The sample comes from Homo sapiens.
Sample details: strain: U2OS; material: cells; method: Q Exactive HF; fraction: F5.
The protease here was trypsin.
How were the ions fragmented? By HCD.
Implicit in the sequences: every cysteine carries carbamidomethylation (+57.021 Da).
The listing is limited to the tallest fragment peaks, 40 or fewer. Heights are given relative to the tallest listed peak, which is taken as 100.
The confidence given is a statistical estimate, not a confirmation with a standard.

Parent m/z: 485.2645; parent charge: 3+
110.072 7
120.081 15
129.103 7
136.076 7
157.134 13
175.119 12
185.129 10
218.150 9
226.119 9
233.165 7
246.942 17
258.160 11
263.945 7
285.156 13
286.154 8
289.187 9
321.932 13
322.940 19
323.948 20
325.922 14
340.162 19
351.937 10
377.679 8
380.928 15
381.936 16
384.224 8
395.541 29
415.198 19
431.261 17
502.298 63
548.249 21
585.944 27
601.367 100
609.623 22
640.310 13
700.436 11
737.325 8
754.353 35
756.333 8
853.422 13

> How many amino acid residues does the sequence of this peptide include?
It contains 14 residues.

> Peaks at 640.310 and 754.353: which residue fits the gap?
The separation is 114.043, consistent with asparagine (N) at residue mass 114.043.

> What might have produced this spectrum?
WVEPQNVVAAAAAK
Confidence: almost certain, 99%
Other contenders: none

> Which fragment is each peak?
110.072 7 unknown
120.081 15 unknown
129.103 7 y_1-H2O
136.076 7 unknown
157.134 13 unknown
175.119 12 unknown
185.129 10 unknown
218.150 9 y_2
226.119 9 internal PQ
233.165 7 unknown
246.942 17 unknown
258.160 11 a_2
263.945 7 unknown
285.156 13 internal AAAA
286.154 8 b_2
289.187 9 y_3
321.932 13 unknown
322.940 19 unknown
323.948 20 unknown
325.922 14 unknown
340.162 19 internal PQN
351.937 10 unknown
377.679 8 unknown
380.928 15 unknown
381.936 16 unknown
384.224 8 internal NVVA
395.541 29 unknown
415.198 19 b_3
431.261 17 y_5
502.298 63 y_6
548.249 21 unknown
585.944 27 unknown
601.367 100 y_7
609.623 22 unknown
640.310 13 b_5
700.436 11 y_8
737.325 8 b_6-NH3
754.353 35 b_6
756.333 8 unknown
853.422 13 b_7

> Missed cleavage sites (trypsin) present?
There are none.

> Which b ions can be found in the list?
b2, b3, b5, b6 and b7.

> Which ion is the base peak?
The ion y_7 gives the peak at m/z 601.367; it corresponds to the last 7 residues (VAAAAAK), charge 1+.

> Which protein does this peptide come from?
Melanoma-associated antigen D4 (MAGED4, Q96JG8), residues 300 to 313.